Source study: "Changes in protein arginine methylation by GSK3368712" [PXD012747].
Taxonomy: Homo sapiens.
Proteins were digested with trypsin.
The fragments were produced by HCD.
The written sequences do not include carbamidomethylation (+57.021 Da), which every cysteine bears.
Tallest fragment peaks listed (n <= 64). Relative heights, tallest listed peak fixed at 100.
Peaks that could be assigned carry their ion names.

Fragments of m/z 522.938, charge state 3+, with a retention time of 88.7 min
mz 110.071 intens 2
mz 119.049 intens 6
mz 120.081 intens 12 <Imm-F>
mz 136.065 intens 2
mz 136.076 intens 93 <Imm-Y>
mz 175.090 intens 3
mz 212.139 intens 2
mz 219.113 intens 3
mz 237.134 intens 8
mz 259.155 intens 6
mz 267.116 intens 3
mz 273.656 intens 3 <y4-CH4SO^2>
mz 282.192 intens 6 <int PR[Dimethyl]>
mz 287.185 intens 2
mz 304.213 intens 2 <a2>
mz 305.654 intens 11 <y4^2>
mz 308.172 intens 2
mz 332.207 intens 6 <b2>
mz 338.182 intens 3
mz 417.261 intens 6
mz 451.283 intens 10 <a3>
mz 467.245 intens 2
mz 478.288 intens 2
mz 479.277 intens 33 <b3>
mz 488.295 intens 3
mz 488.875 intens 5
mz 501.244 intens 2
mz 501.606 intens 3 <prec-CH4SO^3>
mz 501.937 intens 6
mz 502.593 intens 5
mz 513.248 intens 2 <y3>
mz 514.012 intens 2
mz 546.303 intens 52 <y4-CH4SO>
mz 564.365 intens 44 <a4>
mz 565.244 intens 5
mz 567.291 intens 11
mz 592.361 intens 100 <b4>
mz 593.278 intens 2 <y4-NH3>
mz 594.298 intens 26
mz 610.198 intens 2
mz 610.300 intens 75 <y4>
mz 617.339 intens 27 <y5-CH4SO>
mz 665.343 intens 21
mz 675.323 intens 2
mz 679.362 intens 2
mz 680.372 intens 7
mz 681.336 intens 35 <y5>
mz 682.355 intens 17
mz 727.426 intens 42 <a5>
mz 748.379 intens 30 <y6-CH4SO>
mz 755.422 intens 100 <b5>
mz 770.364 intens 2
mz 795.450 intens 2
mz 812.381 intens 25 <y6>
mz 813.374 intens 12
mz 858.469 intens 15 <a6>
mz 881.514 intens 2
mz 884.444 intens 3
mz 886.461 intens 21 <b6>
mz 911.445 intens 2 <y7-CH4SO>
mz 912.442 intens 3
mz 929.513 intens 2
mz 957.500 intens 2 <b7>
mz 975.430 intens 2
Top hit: R[Dimethyl]FFLYMAPR[Dimethyl]YM[Oxidation] 90%
Share of listed intensity explained: 79% | Bond coverage: 7 of 10 | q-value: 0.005 | Protein match: Isoform 2 of Activating transcription factor 7-interacting protein 1 (ATF7IP, Q6VMQ6-2) | Organism: Homo sapiens